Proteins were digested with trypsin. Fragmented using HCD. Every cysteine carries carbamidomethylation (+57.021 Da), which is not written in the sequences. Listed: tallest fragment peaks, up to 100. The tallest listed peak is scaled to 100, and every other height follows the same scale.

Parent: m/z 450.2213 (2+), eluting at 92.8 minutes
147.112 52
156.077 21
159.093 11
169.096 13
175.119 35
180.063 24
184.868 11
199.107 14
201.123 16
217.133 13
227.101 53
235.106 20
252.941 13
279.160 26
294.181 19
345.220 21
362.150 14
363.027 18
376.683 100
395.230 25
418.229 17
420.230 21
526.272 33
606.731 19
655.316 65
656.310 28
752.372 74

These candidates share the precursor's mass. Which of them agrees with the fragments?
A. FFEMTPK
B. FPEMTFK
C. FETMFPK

FPEMTFK, labeled B. Ion matches (b and y): 3 for A, 7 for B and 3 for C.

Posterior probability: 0.99
Ion assignments: y(1) 147.112, y(2) 294.181, y(3) 395.230, y(4) 526.272, y(5) 655.316, y(6) 752.372, y(6)^2+ 376.683, a(2) 217.133, int PE-28 199.107, int PE 227.101